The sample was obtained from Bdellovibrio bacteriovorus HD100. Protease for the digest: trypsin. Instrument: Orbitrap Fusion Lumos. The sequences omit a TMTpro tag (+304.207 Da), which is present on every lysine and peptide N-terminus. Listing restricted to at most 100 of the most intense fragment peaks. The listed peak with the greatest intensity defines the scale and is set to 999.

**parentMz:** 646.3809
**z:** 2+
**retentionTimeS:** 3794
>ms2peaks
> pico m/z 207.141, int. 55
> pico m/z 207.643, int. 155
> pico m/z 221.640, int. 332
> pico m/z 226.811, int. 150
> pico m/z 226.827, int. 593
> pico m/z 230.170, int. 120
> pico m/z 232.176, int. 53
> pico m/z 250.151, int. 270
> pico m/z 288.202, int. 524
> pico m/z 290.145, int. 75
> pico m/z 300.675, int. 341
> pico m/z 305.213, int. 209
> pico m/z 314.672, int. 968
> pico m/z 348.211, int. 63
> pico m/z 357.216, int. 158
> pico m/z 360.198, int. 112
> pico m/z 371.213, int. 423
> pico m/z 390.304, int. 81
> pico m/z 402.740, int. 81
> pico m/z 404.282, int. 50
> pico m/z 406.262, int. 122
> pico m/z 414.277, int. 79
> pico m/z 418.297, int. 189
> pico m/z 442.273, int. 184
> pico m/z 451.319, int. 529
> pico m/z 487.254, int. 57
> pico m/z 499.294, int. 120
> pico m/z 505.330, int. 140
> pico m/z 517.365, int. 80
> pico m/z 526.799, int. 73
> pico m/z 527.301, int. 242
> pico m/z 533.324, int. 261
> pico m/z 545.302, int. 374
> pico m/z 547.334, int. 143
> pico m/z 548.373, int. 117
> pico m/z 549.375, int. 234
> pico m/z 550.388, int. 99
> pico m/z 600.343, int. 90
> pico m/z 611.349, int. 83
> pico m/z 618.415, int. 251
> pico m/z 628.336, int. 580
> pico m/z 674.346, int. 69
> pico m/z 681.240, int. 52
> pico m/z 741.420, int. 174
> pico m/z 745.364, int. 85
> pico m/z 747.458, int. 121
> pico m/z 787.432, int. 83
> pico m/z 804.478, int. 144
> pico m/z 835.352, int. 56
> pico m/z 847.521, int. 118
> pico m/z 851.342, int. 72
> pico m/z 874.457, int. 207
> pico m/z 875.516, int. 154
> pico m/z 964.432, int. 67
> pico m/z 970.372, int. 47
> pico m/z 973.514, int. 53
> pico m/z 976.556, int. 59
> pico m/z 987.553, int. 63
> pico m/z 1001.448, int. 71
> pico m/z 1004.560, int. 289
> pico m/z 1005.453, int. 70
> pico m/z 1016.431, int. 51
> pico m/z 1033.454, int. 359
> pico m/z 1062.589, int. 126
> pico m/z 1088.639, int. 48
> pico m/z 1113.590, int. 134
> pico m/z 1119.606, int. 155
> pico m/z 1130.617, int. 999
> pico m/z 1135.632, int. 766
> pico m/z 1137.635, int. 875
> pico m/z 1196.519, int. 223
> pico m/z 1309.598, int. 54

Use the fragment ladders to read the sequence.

The 2+ precursor at m/z 646.3809 corresponds to a neutral mass of 1290.747 Da.

y ladder, read from the C-terminal end, beginning with water plus a proton (19.018):
y2 288.202: +269.184 = a gap consistent with L/I + R
y(n) 545.302: +257.100 = a gap consistent with A + W, or E + Q
y(n) 674.346: +129.044 = E
y(n) 787.432: +113.086 = L/I
y(n) 874.457: +87.025 = S
From: last y ion; to: whole peptide (MH+); difference: 417.30 = L/I with the terminal +304.21

Stepping through the b ions from the N-terminus, beginning from a proton (1.007):
b1 418.297: +417.290 = L/I with the terminal +304.21
b2 505.330: +87.033 = S
b3 618.415: +113.085 = L/I
b4 747.458: +129.043 = E
b5 804.478: +57.020 = G
b6 875.516: +71.038 = A
b7 1004.560: +129.044 = E
From the final b ion to the whole peptide (MH+ minus water): 269.18 = a gap consistent with L/I + R

Reading, N- to C-terminus: LSLEGAE<269.184> (unresolved stretches are given as masses). L is written for L/I.

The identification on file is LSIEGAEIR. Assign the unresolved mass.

- IR: calculated 269.185, observed 269.184
The peptide's calculated mass is 1290.747 Da.

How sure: very high, 99%
Fragment matches: y2 288.202, y5 545.302, y6 674.346, y7 787.432, y8 874.457, b1 418.297, b2 505.330, b3 618.415, b4 747.458, b5 804.478, b6 875.516, b7 1004.560, a1 390.304, a6 847.521, cleaved tag 305.213